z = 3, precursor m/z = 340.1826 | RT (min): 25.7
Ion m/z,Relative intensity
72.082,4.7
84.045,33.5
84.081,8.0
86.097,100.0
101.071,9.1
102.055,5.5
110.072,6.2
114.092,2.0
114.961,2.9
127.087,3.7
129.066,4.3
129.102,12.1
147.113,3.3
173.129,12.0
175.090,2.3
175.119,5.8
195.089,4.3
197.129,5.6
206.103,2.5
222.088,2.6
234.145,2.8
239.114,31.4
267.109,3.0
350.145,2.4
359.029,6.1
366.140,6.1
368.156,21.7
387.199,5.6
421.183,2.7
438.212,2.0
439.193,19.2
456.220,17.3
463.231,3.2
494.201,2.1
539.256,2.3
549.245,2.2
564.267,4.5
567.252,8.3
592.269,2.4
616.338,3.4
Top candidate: SLAMTKPDR (90%)
Modified residues: none
Formula: C42H75N13O14S
Error: -1.7 ppm
From protein: Cytoplasmic dynein 1 heavy chain 1 (DYNC1H1, Q14204)
Species: Homo sapiens
Neutral mass: 1017.526 Da
Stretches of unproven order: S1-M4, T5-K6, P7-D8
Peak identities:
84.081: immonium K-NH3
86.097: immonium L/I
173.129: a2
175.119: y1
387.199: y3
616.338: y5

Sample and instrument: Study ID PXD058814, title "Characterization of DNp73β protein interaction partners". Species sampled: Homo sapiens. Sample conditions: strain: Saos-2; material: cells; extract: co-immunoprecipitate. Cleavage enzyme: trypsin. Instrument: Q Exactive HF, HCD.